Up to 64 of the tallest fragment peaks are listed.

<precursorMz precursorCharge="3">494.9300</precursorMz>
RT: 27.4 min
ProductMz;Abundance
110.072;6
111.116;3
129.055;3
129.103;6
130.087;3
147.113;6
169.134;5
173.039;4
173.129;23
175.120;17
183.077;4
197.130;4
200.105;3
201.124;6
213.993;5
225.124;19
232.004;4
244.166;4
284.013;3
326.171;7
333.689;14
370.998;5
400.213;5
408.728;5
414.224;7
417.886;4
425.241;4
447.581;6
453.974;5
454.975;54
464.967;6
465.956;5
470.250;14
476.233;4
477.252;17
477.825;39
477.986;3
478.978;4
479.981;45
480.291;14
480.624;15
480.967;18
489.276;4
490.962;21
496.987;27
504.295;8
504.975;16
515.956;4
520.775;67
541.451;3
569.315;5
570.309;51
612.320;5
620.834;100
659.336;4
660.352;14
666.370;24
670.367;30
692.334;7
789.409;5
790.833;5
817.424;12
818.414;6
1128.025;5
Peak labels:
110.072	immonium H
173.129	internal VT-CO
175.120	y1+
201.124	internal VT
225.124	b2-H2O+
326.171	b3-H2O+
400.213	y6-NH3++
408.728	y6++
414.224	y10+++
425.241	b4-H2O+
520.775	y8++
570.309	y9++
612.320	y10-NH3++
620.834	y10++
660.352	y5+
670.367	y11++
Peptide candidates:
  (ac)-TVTVSHRPQPYR, probability 0.90
PTMs: acetylation on the N-terminus
Error: -3.9 ppm
Explained intensity: 43%
Protein match: E3 ubiquitin-protein ligase RNF135 (RNF135, Q8IUD6)
Protein's organism: Homo sapiens
Precursor neutral mass: 1481.768 Da
Residues the ladder does not order: S5-H6, P8-Y11

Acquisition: Source species: Homo sapiens. Protease: trypsin. Method used for fragmentation: HCD.